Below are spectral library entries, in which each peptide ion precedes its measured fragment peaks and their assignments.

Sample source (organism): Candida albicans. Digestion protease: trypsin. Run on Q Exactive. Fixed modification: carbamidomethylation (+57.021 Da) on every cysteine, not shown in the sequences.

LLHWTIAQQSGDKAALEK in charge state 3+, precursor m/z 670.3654
147.112 23 y1
159.092 8 immonium W
167.055 11
183.113 10
183.150 9
185.165 8
187.143 10
199.144 12
200.104 10
201.124 10
215.139 12
225.043 16
228.134 14
239.095 20
240.133 11
251.152 8
258.144 10 y2-H2O
276.157 9 y2
280.062 14
280.091 10
285.011 12
297.155 10
299.061 9
324.146 15
355.069 19
357.070 17
359.028 86
361.027 100
364.234 37 b3
399.271 22
410.981 9
530.262 13
575.295 13
579.290 13 y11-NH3 2+
589.307 16
594.980 15 y16 3+
595.305 24
595.651 12
623.331 14 y12 2+
643.320 13
651.355 15 b5
654.380 37
661.349 15
674.348 13
711.133 33
724.692 15
725.042 10
729.398 12
774.436 23 y7
814.939 14
823.426 19 y15 2+
831.454 17 y8
873.515 16
891.472 20
918.494 65 y9
974.562 15
981.539 24
1005.502 33
1011.525 17
1029.522 52 y10-NH3
1046.554 20 y10
1157.574 24 y11-NH3
1245.641 30 y12
1459.787 48 y14
Probability: 99%

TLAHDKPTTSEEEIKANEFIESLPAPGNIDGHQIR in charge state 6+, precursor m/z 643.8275
269.124 4 int(PGN)
312.155 2
322.187 3 int(LAH)
325.151 4
342.177 8
354.216 2
382.210 2 b7 2+
416.254 9
421.254 3
446.757 6
475.267 2
476.752 2 y8 2+
497.235 3 int(PGNID)
538.264 2 b5
544.785 2 y10-H2O 2+
568.325 8
590.297 3
610.342 16 y5
628.319 2
628.827 2 y12-H2O 2+
637.339 2
667.392 6
703.368 2
723.413 5
725.368 15 y6
751.909 2
752.397 2
752.714 2
795.450 2
820.951 2
821.442 2
836.504 2
838.449 3 y7
892.504 29
907.534 4
932.485 2 y17 2+
933.466 2 b17 2+
949.526 64
952.494 3 y8
972.505 2
1009.520 13 y9
1057.528 2
1062.613 16
1063.568 2
1070.593 2
1089.554 6 y20 2+
1106.570 100 y10
1128.064 2 b20 2+
1177.609 8 y11
1186.634 2
1187.621 3
1227.602 2 b22-NH3 2+
1274.661 35 y12
1310.624 4 b12
1439.648 2
1439.668 15 b13
1552.763 15 b14
1570.785 3
1994.971 24 b18
2097.031 6
2114.045 15 a19
2124.033 4 b19-H2O
2142.026 38 b19
2144.051 6
Probability: 99%